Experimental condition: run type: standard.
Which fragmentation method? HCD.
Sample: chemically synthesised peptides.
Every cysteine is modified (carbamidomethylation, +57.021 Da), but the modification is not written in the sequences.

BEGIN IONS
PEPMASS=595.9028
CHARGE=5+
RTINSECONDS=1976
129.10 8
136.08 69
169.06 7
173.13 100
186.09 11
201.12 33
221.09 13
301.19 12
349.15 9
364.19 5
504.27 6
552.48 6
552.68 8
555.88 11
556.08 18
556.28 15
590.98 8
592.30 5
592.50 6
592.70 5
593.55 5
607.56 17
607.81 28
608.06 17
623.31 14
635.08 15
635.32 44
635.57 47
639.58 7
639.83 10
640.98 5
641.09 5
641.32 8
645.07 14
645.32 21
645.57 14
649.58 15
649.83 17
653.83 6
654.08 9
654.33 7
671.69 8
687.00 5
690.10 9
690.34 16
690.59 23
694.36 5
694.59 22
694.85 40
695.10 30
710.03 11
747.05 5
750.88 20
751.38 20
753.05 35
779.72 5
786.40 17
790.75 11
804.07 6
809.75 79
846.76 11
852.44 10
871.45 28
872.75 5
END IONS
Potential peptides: {"SLYGQGLEDLEAKAPPRPQGHEAETPGK": "strong, 90%"}
Theoretical neutral mass: 2974.4785 Da
Precursor mass error: -0.3 ppm
Intensity explained: 55%
Backbone bonds with an ion: 13 of 27
Precursor neutral mass: 2974.478 Da
Fragment matches:
| m/z | ion |
|---|---|
| 301.19 | y3 |
| 653.83 | y12²⁺ |
| 750.88 | y14²⁺ |
| 786.40 | y15²⁺ |
| 590.98 | y17³⁺ |
| 671.69 | y19³⁺ |
| 710.03 | y20³⁺ |
| 753.05 | y21³⁺ |
| 790.75 | y22³⁺ |
| 809.75 | y23³⁺ |
| 852.44 | y24³⁺ |
| 871.45 | y25³⁺ |
| 555.88 | y26⁵⁺ |
| 201.12 | b2 |
| 364.19 | b3 |
| 129.10 | y1-H2O |
| 645.32 | y12-NH3²⁺ |
| 173.13 | a2 |
| 592.30 | parent-H2O⁵⁺ |
| 592.50 | parent-NH3⁵⁺ |
| 186.09 | int(GQ) |
| 221.09 | int(YG) |
| 349.15 | int(YGQ) |
| 136.08 | imm. Y |
| 556.08 | y26⁵⁺ iso1 |
| 556.28 | y26⁵⁺ iso2 |
| 592.70 | parent-NH3⁵⁺ iso1 |
| 654.33 | y12²⁺ iso1 |
| 751.38 | y14²⁺ iso1 |